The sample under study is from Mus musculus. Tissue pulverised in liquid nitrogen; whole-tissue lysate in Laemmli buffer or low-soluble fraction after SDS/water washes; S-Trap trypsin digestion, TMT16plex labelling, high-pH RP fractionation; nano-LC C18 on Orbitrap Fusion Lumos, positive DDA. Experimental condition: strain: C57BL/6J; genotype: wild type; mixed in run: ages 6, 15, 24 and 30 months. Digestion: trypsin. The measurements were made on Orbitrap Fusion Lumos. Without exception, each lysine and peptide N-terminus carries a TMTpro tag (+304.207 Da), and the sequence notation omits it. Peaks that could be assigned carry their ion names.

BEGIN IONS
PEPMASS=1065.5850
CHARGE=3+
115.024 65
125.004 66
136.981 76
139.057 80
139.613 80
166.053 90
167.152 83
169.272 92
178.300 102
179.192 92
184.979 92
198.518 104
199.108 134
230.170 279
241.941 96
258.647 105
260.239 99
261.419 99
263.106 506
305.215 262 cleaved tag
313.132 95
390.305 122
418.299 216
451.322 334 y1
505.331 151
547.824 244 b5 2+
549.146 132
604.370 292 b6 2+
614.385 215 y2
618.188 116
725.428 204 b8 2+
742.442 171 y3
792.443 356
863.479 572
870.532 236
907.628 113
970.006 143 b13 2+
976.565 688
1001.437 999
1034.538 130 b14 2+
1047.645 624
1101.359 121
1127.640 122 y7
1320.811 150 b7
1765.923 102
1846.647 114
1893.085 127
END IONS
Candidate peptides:
1) KAGNDLIESSEGEEASNLQYK (confidence 90%)
Mods: only the fixed ones
Molecular formula: C119[13C]21H227N29[15N]6O48
Mass error: +12.7 ppm
Cleavages seen: 9 of 20
Species: Mus musculus
Observed mass: 3193.733 Da